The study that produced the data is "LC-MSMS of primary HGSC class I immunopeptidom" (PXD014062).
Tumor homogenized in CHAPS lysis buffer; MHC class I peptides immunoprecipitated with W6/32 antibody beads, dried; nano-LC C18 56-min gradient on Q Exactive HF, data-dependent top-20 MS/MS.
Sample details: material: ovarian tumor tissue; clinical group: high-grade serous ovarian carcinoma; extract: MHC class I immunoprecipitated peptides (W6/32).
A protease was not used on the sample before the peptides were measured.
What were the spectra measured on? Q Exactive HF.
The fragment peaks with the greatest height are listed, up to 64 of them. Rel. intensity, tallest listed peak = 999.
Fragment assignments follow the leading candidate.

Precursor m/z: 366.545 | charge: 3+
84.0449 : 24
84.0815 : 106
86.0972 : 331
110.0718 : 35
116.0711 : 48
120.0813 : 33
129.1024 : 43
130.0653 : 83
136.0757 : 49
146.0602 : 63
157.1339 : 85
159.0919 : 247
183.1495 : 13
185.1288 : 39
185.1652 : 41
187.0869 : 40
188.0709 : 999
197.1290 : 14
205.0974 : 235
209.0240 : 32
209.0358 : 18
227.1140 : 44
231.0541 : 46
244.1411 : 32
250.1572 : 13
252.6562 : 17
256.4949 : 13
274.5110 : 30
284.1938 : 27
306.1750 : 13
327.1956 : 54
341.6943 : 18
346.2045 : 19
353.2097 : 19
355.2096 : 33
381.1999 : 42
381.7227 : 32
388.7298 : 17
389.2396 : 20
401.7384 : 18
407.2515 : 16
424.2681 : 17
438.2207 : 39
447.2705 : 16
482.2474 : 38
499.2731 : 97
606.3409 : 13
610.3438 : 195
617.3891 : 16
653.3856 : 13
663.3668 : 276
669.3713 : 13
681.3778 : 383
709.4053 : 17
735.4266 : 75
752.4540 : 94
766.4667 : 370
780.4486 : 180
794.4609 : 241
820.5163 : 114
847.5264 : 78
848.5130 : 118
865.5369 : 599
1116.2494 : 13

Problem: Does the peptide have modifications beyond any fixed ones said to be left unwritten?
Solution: Nope.

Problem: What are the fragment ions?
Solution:
y1	205.10
b2	244.14
b3	381.20
b4	482.25
b5	610.34
b6	681.38
b7	794.46
b8++	447.27
y1-H2O	187.09
b2-NH3	227.11
b6-H2O	663.37
b7-H2O++	388.73
a6	653.39
a7	766.47
K-NH3 immonium	84.08
L/I immonium	86.10
H immonium	110.07
W immonium	159.09

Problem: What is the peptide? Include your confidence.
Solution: SRHTKAIVW
Reliability: high, 99%
Competing matches: none

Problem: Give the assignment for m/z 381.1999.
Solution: The peak at m/z 381.1999 is assigned to b3, which represents the first 3 residues (SRH), charge 1+.

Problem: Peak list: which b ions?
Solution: b2, b3, b4, b5, b6, b7 and b8.